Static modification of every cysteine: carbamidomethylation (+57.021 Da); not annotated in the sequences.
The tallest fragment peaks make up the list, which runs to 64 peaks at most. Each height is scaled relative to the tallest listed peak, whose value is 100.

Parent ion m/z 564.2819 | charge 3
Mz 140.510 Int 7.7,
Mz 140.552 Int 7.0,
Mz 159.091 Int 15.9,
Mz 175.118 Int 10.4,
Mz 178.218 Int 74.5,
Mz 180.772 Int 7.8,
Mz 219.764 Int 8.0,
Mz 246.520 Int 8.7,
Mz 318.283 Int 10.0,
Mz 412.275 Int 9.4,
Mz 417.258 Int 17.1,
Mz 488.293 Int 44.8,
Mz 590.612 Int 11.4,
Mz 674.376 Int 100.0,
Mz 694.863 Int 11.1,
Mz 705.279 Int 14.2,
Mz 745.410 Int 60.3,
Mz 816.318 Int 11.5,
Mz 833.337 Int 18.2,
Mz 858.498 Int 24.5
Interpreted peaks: immonium W 159.091 | y1 175.118 | y2 417.258 | y3 488.293 | y4 674.376 | b6 705.279 | y5 745.410 | b7-NH3 816.318 | b7 833.337 | y6 858.498
Best candidate: FGNEEQQLAWAK[GG]R, probability 0.99
Modifications: a diglycine remnant of ubiquitin on K12
Chemical formula: C74H111N23O23
Precursor mass error: +0.9 ppm
Backbone bonds with an ion: 7 of 12
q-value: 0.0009
From protein: Isoform 2 of Epidermal growth factor receptor substrate 15-like 1 (EPS15L1, Q9UBC2-2)
Species: Homo sapiens
Precursor neutral mass: 1689.824 Da

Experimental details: Organism: Homo sapiens. Experimental condition: strain: HEK293T; material: cells; genotype: mysterin RING finger and RZ finger mutant (H4014N/H4509A) overexpression; extract: K-ε-GG ubiquitin remnant peptide enrichment. The digesting enzyme was trypsin. MS2 spectra: HCD, acquired on Orbitrap Fusion Lumos.